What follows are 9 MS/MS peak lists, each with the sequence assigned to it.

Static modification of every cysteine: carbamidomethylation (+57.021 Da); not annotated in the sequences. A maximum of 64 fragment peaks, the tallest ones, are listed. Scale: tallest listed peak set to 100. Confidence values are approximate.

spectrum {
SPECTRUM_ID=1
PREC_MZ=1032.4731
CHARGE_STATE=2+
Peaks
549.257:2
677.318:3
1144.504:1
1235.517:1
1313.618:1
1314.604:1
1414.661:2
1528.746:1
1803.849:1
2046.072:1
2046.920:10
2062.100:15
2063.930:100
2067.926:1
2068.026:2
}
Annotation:
m/z 549.257: y4
m/z 677.318: y5
m/z 1313.618: y11
m/z 1414.661: y12
m/z 1803.849: y15
m/z 2063.930: prec
Match: EMFEITGLHDVDQGWMR (prob. 0.90)

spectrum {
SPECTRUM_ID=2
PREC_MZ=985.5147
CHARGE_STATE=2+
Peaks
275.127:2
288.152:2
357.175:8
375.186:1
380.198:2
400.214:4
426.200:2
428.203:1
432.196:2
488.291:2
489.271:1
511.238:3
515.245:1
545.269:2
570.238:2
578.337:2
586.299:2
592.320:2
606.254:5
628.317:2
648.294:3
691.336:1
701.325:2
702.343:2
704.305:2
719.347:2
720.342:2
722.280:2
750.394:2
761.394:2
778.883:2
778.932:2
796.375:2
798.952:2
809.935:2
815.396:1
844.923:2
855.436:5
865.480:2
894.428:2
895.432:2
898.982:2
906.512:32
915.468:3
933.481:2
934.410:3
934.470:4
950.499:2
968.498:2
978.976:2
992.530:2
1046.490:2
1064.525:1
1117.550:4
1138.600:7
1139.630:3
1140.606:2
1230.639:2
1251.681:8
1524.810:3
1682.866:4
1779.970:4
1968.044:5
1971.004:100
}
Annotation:
m/z 906.512: y8
m/z 1138.600: y10
m/z 1251.681: y11
m/z 1524.810: y13
m/z 1682.866: y15
m/z 288.152: b3
m/z 375.186: b4
m/z 606.254: b6
m/z 719.347: b7
m/z 933.481: b9
m/z 855.436: b16++
m/z 357.175: b4-H2O
m/z 701.325: b7-H2O
m/z 915.468: b9-H2O
m/z 1046.490: b10-H2O
Match: SSLSACIITMPAHLVQNK (prob. 0.99)

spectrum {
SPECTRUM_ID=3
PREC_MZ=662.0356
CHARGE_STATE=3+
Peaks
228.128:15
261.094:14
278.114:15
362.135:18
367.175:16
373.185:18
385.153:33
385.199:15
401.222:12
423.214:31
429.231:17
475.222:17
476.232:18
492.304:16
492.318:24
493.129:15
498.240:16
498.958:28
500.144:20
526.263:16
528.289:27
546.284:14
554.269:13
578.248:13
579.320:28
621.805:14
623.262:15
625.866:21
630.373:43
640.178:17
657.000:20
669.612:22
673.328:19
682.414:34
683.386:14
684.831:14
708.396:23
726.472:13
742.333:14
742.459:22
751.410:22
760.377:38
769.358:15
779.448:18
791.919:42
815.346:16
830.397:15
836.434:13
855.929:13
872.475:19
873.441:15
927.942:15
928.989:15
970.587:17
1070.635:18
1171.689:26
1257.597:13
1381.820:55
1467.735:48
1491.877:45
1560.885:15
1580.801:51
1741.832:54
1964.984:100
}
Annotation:
m/z 492.318: y4
m/z 742.459: y6
m/z 1070.635: y9
m/z 1171.689: y10
m/z 1381.820: y12
m/z 475.222: b4
m/z 682.414: y12-H2O++
m/z 1491.877: y13-H2O
Match: TLMEQPLTTLNIHVFVK (prob. 0.90)

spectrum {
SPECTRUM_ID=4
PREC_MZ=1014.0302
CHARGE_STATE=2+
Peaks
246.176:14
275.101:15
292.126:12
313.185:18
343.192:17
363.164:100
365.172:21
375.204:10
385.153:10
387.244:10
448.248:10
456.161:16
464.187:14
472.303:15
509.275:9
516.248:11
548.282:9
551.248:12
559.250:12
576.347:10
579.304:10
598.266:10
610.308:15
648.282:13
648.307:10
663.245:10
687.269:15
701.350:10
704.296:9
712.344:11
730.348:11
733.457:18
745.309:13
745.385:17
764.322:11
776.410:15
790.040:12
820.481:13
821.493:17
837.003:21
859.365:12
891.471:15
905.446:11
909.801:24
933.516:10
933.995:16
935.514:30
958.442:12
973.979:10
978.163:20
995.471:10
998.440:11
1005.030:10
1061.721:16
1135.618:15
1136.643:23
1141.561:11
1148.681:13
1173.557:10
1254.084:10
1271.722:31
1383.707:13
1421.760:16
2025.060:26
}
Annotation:
m/z 246.176: y2
m/z 733.457: y6
m/z 820.481: y7
m/z 935.514: y8
m/z 1135.618: y10
m/z 776.410: y14++
m/z 292.126: b2
m/z 363.164: b3
m/z 275.101: b2-NH3
m/z 704.296: b6-H2O
m/z 1005.030: prec-H2O++
m/z 313.185: internal QAL
Match: YQALMDGLSLDSLLNFVK (prob. 0.90)

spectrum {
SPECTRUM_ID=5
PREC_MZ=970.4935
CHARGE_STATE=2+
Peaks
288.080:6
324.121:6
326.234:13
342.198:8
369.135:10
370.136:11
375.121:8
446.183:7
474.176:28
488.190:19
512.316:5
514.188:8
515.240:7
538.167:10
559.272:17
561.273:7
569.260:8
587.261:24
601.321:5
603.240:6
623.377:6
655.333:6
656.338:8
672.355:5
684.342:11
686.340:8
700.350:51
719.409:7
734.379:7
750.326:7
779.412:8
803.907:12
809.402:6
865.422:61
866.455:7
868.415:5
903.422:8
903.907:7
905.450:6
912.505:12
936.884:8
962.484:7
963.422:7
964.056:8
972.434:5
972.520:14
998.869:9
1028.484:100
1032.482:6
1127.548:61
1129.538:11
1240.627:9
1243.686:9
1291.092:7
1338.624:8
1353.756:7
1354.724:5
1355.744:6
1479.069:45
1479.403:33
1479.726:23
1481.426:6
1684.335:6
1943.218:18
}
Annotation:
m/z 865.422: y8
m/z 1028.484: y9
m/z 1127.548: y10
m/z 1240.627: y11
m/z 488.190: b5
m/z 587.261: b6
m/z 700.350: b7
m/z 912.505: b9
m/z 803.907: y15-H2O++
m/z 905.450: y17-NH3++
m/z 569.260: b6-H2O
m/z 559.272: a6
m/z 672.355: a7
m/z 288.080: internal DGD
Match: ISDGDVILVYGCSSLVSR (prob. 0.90)

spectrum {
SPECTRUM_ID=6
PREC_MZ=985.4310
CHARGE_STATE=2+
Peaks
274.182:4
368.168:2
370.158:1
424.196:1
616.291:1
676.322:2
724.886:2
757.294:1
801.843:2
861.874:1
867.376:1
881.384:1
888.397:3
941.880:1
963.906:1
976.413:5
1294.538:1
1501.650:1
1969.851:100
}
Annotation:
m/z 274.182: y2
m/z 676.322: y6
m/z 888.397: y8
m/z 1501.650: y13
m/z 801.843: y14++
m/z 368.168: b3
m/z 757.294: b6
m/z 1294.538: b11
m/z 861.874: y15-NH3++
m/z 976.413: prec-H2O++
Match: VMHTQCHSTPDSAEDVR (prob. 0.90)

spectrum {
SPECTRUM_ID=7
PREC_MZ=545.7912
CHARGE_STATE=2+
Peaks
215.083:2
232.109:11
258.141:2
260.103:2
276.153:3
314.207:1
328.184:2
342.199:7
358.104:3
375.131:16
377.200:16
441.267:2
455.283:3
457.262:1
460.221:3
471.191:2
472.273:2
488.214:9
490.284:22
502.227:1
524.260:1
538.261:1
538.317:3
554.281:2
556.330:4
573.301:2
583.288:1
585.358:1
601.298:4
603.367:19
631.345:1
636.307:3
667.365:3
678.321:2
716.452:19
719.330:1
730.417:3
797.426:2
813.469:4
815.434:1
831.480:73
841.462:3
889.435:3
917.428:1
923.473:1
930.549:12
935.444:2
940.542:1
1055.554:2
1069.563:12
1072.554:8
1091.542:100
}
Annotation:
m/z 276.153: y2
m/z 377.200: y3
m/z 490.284: y4
m/z 603.367: y5
m/z 716.452: y6
m/z 831.480: y7
m/z 930.549: y8
m/z 260.103: b2
m/z 375.131: b3
m/z 488.214: b4
m/z 601.298: b5
m/z 815.434: b7
m/z 258.141: y2-H2O
m/z 472.273: y4-H2O
m/z 585.358: y5-H2O
m/z 813.469: y7-H2O
m/z 457.262: y8-NH3++
m/z 583.288: b5-H2O
m/z 797.426: b7-H2O
m/z 232.109: a2
m/z 460.221: a4
m/z 573.301: a5
m/z 328.184: internal VDL
m/z 342.199: internal DLI
m/z 441.267: internal VDLI
m/z 455.283: internal DLII
Match: CVDLIITEK (prob. 0.99)

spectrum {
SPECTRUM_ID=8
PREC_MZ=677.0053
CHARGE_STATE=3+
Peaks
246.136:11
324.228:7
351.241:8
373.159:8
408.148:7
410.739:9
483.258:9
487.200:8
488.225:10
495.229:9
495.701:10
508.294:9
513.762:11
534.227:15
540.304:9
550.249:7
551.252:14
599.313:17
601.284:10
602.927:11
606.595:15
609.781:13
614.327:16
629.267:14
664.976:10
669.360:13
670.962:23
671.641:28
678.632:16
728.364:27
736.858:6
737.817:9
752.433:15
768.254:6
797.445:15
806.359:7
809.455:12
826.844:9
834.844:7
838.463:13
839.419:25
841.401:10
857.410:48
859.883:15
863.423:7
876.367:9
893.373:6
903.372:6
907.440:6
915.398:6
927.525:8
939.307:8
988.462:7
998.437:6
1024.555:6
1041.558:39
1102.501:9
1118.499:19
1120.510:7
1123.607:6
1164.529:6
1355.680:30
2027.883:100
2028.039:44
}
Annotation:
m/z 614.327: y5
m/z 728.364: y6
m/z 857.410: y7
m/z 988.462: y8
m/z 1102.501: y9
m/z 907.440: y16++
m/z 927.525: b9
m/z 1041.558: b10
m/z 483.258: y4-NH3
m/z 838.463: b8-H2O
m/z 324.228: internal PLI
m/z 540.304: internal PLIES
Match: KSPLIESTANMENNQPQK (prob. 0.90)

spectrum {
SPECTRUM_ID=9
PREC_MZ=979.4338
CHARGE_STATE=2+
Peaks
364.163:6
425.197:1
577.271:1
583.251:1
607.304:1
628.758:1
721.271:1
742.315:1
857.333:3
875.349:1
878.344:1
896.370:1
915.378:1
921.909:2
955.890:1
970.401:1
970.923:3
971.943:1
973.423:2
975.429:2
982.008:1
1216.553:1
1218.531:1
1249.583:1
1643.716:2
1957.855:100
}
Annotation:
m/z 364.163: y3
m/z 742.315: y6
m/z 857.333: y7
m/z 921.909: y15++
m/z 973.423: b8
m/z 1216.553: b10
m/z 970.923: prec-NH3++
m/z 1957.855: prec
Match: DSLHEEYVKDNTYCGK (prob. 0.90)

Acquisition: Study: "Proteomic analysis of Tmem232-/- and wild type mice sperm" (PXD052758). Species of origin: Mus musculus. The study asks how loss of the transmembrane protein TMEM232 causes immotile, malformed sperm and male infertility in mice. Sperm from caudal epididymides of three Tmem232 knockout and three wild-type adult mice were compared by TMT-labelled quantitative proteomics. Digest: trypsin. The mass spectrometer used for acquisition was timsTOF Pro. Fragments with a clear isotope pattern were recalculated as singly charged ions.